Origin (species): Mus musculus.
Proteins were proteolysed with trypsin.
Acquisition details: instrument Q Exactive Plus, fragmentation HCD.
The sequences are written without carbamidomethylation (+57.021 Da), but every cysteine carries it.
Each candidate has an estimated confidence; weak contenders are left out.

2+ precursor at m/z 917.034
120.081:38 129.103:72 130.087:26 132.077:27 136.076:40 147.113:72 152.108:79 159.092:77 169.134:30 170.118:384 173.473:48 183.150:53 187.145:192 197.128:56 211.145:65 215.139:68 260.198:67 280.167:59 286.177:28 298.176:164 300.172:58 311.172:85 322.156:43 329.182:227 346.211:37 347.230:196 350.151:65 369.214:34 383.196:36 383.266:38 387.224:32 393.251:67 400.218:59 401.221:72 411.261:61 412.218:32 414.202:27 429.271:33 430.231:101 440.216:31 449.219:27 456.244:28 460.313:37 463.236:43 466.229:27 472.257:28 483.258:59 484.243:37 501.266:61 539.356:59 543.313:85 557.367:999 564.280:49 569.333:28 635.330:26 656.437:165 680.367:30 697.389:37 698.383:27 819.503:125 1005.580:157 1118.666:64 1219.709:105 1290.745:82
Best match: LTNK(hib)ATLWYVPLSLK - very likely
Modified residues: hydroxyisobutyrylation on K4
Calculated mass: 1832.0448 Da
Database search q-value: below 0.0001
Precursor neutral mass: 1832.053 Da
Peak annotations: y1-H2O = 129.103, y1-NH3 = 130.087, imm Y = 136.076, y1 = 147.113, imm W = 159.092, PL-CO internal = 183.150, a2 = 187.145, b2-H2O = 197.128, PL internal = 211.145, b2 = 215.139, y2 = 260.198, PLS-H2O internal = 280.167, K(hib)A internal = 286.177, PLS internal = 298.176, LW internal = 300.172, b3-H2O = 311.172, WY-CO internal = 322.156, b3 = 329.182, y3 = 347.230, WY internal = 350.151, K(hib)AT-H2O internal = 369.214, K(hib)AT internal = 387.224, NK(hib)A internal = 400.218, TLW internal = 401.221, PLSL internal = 411.261, TNK(hib)-H2O internal = 412.218, TNK(hib) internal = 430.231, WYV internal = 449.219, y4 = 460.313, LWY internal = 463.236, ATLW internal = 472.257, TNK(hib)A internal = 501.266, y5-H2O = 539.356, b4 = 543.313, y5 = 557.367, TLWY internal = 564.280, y6 = 656.437, b6-H2O = 697.389, y7 = 819.503, y8 = 1005.580, y9 = 1118.666, y10 = 1219.709, y11 = 1290.745